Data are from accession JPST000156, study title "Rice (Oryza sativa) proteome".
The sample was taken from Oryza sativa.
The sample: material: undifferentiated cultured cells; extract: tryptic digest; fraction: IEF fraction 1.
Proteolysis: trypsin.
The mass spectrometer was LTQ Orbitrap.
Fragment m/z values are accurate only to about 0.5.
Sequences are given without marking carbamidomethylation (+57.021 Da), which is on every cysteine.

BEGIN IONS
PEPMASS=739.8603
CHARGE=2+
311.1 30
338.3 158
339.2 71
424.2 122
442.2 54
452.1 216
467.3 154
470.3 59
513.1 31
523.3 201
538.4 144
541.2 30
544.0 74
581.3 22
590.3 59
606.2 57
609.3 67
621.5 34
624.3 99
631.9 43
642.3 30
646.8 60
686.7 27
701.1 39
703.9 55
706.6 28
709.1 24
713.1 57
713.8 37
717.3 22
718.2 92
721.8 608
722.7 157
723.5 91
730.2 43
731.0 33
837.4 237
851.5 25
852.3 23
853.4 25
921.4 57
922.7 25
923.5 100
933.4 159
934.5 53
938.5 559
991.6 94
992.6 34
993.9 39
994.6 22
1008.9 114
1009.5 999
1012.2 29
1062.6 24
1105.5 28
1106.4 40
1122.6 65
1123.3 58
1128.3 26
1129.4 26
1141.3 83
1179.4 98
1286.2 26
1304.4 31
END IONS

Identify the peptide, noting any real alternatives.
- EGLGIATNNAAEYR - high, 99%

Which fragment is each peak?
{"1009.5": "y9", "938.5": "y8", "837.4": "y7", "523.3": "b6-H2O", "338.3": "y2", "467.3": "y3", "538.4": "y4", "923.5": "b10-H2O", "624.3": "b7-H2O", "609.3": "y5", "1122.6": "y10", "470.3": "b5", "590.3": "y11++", "921.4": "y8-NH3", "642.3": "b7", "541.2": "b6", "853.4": "b9-NH3", "994.6": "b11-H2O"}

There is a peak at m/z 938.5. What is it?
At m/z 938.5: y8, corresponding to the last 8 residues (TNNAAEYR), charge 1+.